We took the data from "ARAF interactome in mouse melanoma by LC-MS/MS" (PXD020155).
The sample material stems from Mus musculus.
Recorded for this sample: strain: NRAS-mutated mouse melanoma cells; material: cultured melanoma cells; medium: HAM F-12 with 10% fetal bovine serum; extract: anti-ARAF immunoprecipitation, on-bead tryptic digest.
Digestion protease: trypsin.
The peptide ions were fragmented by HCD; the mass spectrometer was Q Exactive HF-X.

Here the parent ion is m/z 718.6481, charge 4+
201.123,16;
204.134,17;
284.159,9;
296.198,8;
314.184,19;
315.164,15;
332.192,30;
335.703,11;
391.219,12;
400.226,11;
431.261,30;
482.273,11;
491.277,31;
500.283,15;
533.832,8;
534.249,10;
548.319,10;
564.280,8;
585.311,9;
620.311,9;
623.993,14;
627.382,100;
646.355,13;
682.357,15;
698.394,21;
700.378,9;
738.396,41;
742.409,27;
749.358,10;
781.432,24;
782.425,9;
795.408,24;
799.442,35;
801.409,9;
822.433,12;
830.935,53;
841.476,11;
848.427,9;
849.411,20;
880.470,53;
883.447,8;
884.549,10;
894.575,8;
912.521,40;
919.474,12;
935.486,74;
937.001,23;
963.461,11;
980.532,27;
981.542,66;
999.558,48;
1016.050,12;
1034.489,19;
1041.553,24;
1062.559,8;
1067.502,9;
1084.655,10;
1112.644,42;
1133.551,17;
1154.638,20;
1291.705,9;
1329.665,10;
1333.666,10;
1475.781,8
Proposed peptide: VTNRNITLSLVANPSHLEAVDPVVQGK (0.99)
Mods: none; Precursor error: +0.7 ppm; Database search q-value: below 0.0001; Source protein: 2-oxoglutarate dehydrogenase-like, mitochondrial (Ogdhl, E9Q7L0); Position in protein: 367-393; Taxon: Mus musculus; Measured neutral mass: 2870.563 Da; Stretches of unproven order: V1-T2, R4-N5, A12-N13, P14-S15, P22-V23, G26-K27
Peak assignments: 201.123: b2 | 204.134: y2 | 296.198: PVV internal | 314.184: y3-H2O | 315.164: b3 | 332.192: y3 | 391.219: b7-H2O 2+ | 400.226: b7 2+ | 431.261: y4 | 491.277: b9-H2O 2+ | 500.283: b9 2+ | 564.280: PSHLE internal | 585.311: b5 | 627.382: y6 | 646.355: y12 2+ | 698.394: b6 | 738.396: y14 2+ | 742.409: y7 | 799.442: b7 | 830.935: y16 2+ | 841.476: y8 | 880.470: y17 2+ | 912.521: b8 | 980.532: b18 2+ | 981.542: b9-H2O | 999.558: b9 | 1016.050: b19 2+ | 1041.553: y10 | 1112.644: b10 | 1154.638: y11 | 1291.705: y12 | 1475.781: y14